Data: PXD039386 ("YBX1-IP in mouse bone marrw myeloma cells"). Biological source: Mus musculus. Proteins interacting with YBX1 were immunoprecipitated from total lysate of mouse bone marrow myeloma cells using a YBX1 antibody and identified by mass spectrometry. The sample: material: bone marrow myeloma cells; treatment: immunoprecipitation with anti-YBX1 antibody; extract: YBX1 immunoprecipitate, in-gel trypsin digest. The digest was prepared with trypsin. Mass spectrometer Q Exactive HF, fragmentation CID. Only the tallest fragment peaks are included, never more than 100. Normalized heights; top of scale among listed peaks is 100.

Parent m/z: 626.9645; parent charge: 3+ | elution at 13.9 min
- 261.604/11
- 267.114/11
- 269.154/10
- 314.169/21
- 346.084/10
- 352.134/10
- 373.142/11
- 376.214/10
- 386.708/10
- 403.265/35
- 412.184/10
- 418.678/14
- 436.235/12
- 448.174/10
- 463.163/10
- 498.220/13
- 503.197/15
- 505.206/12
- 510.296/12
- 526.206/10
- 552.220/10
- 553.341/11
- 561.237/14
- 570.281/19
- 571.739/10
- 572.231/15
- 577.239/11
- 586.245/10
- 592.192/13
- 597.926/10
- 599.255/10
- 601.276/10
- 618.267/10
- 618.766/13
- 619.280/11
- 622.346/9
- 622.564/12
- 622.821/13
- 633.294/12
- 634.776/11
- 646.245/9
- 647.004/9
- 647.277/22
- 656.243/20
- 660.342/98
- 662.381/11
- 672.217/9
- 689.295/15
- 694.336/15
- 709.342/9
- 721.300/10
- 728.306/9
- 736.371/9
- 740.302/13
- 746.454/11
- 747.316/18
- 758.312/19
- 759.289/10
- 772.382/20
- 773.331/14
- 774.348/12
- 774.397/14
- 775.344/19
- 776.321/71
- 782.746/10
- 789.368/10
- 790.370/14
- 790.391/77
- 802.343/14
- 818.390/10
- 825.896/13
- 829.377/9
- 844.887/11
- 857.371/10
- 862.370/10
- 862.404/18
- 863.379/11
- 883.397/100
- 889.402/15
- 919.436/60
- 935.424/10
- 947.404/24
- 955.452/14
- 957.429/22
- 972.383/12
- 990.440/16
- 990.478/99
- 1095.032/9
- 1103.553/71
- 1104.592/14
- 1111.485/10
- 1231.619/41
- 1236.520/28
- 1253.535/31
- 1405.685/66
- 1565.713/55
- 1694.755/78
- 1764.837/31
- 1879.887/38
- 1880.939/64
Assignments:
403.265  y3
790.391  y6
919.436  y7
990.478  y8
1103.553  y9
1231.619  y10
1405.685  y12
1565.713  y13
1694.755  y14
883.397  y15(2+)
314.169  b3
561.237  b5
776.321  b7
889.402  b8
772.382  y6-H2O
694.336  y12-H2O(2+)
774.348  y13-H2O(2+)
758.312  b7-H2O
759.289  b7-NH3
463.163  internal-C(cam)SSQ
Rank 1: IAEC(cam)SSQLAEEEEK(cam)AK (weak, 60%); alternatively IAEC(cam)SSQLAEEEEKAK(cam) (very weak, 5%); alternatively other (very weak, 35%)
Localization is not certain.
Precursor neutral mass: 1877.872 Da